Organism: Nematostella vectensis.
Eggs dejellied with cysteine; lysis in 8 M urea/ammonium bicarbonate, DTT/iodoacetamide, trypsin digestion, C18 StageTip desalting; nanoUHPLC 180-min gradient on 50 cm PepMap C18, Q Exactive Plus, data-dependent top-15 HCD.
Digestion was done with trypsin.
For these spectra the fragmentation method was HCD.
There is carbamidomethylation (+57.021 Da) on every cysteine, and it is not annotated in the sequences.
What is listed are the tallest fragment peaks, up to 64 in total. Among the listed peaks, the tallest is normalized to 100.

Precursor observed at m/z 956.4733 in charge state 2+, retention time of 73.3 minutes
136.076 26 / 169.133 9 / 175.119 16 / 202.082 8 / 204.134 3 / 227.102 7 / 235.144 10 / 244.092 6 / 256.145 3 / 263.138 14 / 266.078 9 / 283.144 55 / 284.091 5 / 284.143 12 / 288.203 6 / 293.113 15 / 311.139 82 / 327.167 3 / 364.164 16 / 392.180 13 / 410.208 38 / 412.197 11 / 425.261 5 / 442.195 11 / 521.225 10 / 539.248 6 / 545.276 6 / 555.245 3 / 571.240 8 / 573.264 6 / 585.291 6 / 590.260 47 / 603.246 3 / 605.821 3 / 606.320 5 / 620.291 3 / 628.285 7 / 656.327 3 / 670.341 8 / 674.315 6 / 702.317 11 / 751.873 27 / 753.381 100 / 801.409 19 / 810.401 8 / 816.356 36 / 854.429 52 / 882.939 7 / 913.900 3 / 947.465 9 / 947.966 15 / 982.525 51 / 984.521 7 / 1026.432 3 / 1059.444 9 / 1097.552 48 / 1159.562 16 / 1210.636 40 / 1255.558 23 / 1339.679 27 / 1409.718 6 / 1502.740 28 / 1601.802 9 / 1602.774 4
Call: FYVYELDKTPACHLR
Assignment confidence: very strong
Runners-up: none in contention
Theoretical neutral mass: 1910.9349 Da
Share of listed intensity explained: 74%
Bonds covered: 14 of 14
Protein: UMOD/GP2/OIT3-like D8C domain-containing protein (NEMVEDRAFT_v1g242253, A7S1S9)
Organism: Nematostella vectensis
Neutral mass: 1910.932 Da
Cleavage: one end was not made by the enzyme
Labelled peaks:
ion	m/z
y6	753.381
b2	311.139
a2	283.144
y7	854.429
y8	982.525
y9	1097.552
y10	1210.636
b3	410.208
y12	1502.740
y11	1339.679
y12 2+	751.873
imm Y	136.076
y13 2+	801.409
b9	1159.562
y1	175.119
precursor-NH3 2+	947.966
YE internal	293.113
YV internal	263.138
VYE internal	392.180
b5	702.317
YELD internal	521.225
YV-CO internal	235.144
precursor-H2O 2+	947.465
y13	1601.802
y11 2+	670.341
y14 2+	882.939
a4	545.276
y4	585.291
a5	674.315
b4	573.264
y2	288.203
y3	425.261
YVYE internal	555.245
y10 2+	605.821
y5	656.327